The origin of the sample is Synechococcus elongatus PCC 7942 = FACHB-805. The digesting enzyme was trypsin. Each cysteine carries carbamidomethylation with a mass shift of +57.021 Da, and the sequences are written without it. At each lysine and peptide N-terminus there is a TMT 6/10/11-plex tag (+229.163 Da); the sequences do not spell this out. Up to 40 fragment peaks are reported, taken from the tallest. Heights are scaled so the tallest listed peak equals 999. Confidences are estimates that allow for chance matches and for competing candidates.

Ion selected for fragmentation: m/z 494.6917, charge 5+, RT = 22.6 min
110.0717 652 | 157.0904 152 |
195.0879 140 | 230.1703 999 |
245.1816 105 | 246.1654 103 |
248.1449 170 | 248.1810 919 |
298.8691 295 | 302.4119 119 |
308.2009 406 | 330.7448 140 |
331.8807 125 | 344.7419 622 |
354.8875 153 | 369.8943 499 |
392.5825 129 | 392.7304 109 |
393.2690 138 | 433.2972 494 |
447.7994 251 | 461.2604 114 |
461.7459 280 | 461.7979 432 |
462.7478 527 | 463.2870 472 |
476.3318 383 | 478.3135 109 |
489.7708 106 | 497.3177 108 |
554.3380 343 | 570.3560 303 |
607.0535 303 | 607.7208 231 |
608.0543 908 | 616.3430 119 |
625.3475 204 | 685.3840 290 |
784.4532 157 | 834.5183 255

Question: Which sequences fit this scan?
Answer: TKPHANIGTIGHVDHGK (confidence 99%)

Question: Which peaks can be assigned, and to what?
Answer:
* 230.17 = cleaved tag
* 110.07 = immonium H
* 344.74 = b2++
* 369.89 = b6+++
* 433.30 = y2
* 461.80 = b4++
* 308.20 = b4+++
* 554.34 = b6++
* 570.36 = y3
* 685.38 = y4
* 625.35 = y10++
* 784.45 = y5
* 195.09 = internal GH
* 393.27 = b3++
* 331.88 = b5+++
* 616.34 = y10-H2O++
* 461.26 = y6++
* 392.73 = y5++
* 497.32 = b5++
* 489.77 = y7++

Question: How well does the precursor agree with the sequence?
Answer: Theoretical m/z 494.6917; mass error 0.0 ppm.

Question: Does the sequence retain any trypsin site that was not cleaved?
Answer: No missed cleavages.

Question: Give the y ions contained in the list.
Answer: y2, y3, y4, y5, y6, y7 and y10.

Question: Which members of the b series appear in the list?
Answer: b2, b3, b4, b5 and b6.